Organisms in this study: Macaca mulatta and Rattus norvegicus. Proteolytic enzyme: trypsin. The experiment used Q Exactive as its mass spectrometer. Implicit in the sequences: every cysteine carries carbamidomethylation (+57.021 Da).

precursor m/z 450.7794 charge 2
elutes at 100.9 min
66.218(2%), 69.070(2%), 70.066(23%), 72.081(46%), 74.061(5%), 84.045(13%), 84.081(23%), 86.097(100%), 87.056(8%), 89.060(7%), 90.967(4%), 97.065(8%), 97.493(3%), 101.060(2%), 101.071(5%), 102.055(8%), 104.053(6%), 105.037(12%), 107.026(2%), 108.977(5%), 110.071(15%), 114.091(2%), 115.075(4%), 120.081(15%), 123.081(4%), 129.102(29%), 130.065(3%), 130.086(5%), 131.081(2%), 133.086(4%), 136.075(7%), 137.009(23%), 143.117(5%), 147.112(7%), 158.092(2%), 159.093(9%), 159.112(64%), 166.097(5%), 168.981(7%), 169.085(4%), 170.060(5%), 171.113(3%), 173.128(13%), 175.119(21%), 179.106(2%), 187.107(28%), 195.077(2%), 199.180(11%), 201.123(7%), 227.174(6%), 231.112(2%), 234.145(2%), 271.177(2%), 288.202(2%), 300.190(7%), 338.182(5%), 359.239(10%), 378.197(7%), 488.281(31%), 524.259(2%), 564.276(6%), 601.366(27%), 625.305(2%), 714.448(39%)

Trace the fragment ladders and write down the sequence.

The precursor m/z of 450.7794 at charge 2+ translates to a neutral mass of 899.544 Da.

Here is the y series, read from the C-terminus and starting from water plus a proton (19.018):
y1 175.119: +156.101 = R
y2 288.202: +113.083 = L/I
y3 359.239: +71.037 = A
y4 488.281: +129.042 = E
y5 601.366: +113.085 = L/I
y6 714.448: +113.082 = L/I
MH+ minus the last y ion: 186.10 = a gap, perhaps S + V

b series | from N-terminus | start H+ (1.007):
b2 187.107: +186.100 = a gap, perhaps S + V
b3 300.190: +113.083 = L/I

The steps fix <186.100>LLEALR, where a mass stands for residues that they leave open. I and L are not distinguished.

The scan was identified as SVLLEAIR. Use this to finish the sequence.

186.100: SV, 186.100 by calculation
The whole peptide comes to 899.544 Da, against 899.544 measured.

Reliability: secure, 99%
Peak labels:
175.12,y1
288.20,y2
359.24,y3
488.28,y4
601.37,y5
714.45,y6
187.11,b2
300.19,b3
158.09,y1-17
271.18,y2-17
159.11,a2
199.18,int. LL-28
227.17,int. LL
72.08,Imm-V
84.05,Imm-E-18
86.10,Imm-L/I
102.06,Imm-E